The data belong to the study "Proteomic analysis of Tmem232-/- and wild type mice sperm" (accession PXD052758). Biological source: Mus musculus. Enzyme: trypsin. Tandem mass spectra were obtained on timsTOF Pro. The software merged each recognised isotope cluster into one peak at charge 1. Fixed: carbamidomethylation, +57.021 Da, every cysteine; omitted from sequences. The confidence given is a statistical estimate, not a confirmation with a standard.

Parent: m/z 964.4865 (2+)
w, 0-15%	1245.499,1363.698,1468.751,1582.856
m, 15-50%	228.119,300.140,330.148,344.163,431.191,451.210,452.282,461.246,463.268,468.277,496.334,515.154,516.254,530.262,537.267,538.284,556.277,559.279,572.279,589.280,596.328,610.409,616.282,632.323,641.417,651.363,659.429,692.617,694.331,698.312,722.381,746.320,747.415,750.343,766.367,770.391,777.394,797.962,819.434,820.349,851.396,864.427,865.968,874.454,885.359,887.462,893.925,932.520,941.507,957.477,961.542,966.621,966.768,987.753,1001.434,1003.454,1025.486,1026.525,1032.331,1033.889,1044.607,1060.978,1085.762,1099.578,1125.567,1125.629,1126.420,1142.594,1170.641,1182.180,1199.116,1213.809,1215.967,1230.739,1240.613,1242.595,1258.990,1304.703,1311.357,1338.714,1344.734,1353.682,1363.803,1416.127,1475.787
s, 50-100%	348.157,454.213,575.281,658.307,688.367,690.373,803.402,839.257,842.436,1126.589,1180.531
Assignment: M[+15.9949]SILNLDPSVALGFFCK [99%]
Mods: oxidation on M1
Precursor error: +0.1 ppm
Neutral mass: 1926.958 Da
Stretches of unproven order: M1-I3, P8-S9, A11-L12, G13-F14, F15-K17
Matched peaks: y(3) +FCK at 454.213, y(5) +GF at 658.307, y(7) +AL at 842.436, y(8) +V at 941.507, y(10) +PS at 1125.567, y(11) +D at 1240.613, y(12) +L at 1353.682, b(3) +M[+15.9949]SI at 348.157, b(4) +L at 461.246, b(5) +N at 575.281, b(6) +L at 688.367, b(7) +D at 803.402, b(3)-H2O at 330.148